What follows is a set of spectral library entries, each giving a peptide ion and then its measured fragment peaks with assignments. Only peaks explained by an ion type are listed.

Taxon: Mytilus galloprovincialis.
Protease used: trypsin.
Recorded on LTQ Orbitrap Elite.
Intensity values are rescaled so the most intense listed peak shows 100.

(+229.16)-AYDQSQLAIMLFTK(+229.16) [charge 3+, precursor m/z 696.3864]
<pre>
120.080 / 87 = imm F
230.168 / 100 = cleaved tag
376.272 / 76 = y1
464.266 / 37 = b2
477.319 / 37 = y2
579.292 / 63 = b3
624.387 / 45 = y3
794.381 / 71 = b5
922.434 / 84 = b6
</pre>
P(correct): 99%

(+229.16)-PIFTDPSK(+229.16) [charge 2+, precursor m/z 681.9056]
<pre>
230.170 / 100 = cleaved tag
376.276 / 18 = y1
412.312 / 15 = a2
440.306 / 15 = b2
463.307 / 5 = y2
559.379 / 3 = a3
560.360 / 68 = y3
587.374 / 12 = b3
675.389 / 4 = y4
776.428 / 4 = y5
803.450 / 29 = b5
923.502 / 7 = y6
</pre>
P(correct): 99%